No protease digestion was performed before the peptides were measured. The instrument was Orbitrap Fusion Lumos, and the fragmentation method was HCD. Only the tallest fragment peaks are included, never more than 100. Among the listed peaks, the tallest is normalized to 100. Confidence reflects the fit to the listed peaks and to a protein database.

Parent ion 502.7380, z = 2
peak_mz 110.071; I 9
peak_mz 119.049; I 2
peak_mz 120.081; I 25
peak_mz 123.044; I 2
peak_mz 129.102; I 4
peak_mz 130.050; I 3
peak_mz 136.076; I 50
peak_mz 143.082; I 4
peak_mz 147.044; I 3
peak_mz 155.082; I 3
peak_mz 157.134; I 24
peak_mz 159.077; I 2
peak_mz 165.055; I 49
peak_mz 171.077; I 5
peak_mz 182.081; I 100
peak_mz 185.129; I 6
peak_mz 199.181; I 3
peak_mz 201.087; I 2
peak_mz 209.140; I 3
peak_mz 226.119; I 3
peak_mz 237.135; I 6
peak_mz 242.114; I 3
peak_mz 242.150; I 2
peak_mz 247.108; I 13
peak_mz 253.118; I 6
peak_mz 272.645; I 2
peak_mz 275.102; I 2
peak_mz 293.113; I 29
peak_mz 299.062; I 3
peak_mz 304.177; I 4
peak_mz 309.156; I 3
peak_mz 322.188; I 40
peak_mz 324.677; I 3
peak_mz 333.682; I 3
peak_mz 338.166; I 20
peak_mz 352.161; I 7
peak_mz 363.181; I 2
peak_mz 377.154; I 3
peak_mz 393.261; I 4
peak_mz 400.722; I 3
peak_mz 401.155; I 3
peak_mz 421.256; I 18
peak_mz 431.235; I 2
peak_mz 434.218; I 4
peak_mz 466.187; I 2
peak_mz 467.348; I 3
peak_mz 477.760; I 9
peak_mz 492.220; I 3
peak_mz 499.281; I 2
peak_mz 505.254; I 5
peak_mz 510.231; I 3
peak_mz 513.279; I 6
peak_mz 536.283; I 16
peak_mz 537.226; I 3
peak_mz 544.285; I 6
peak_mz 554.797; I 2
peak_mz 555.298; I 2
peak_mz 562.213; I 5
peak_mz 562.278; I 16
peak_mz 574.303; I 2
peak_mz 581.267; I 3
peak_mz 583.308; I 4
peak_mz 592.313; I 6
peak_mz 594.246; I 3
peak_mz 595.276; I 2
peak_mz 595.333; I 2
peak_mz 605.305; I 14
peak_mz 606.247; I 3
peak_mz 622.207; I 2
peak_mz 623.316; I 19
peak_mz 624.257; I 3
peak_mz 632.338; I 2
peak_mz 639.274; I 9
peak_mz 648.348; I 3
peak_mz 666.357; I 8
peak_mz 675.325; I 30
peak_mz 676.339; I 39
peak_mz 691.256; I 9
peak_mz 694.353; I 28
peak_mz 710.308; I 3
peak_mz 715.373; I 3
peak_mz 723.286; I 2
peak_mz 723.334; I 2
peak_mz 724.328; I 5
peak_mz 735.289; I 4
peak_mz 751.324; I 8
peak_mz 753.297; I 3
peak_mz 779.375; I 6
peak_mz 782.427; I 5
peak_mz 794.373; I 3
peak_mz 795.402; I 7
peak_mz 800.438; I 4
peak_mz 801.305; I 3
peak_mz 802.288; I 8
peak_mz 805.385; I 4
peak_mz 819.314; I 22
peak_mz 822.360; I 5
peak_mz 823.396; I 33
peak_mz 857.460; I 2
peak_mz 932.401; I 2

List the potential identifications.
ALHVDSAEY
Match probability: 99%

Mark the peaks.
182.08 -> y1 | 136.08 -> imm(Y) | 322.19 -> b3 | 676.34 -> b7-H2O | 823.40 -> b8 | 293.11 -> y2-H2O | 694.35 -> b7 | 157.13 -> a2 | 623.32 -> b6 | 421.26 -> b4 | 536.28 -> b5 | 605.31 -> b6-H2O | 110.07 -> imm(H) | 666.36 -> a7 | 795.40 -> a8 | 352.16 -> internal HVD | 185.13 -> b2 | 237.14 -> internal HV | 805.39 -> b8-H2O | 393.26 -> a4 | 304.18 -> b3-H2O | 209.14 -> internal HV-CO | 201.09 -> internal AE | 159.08 -> internal SA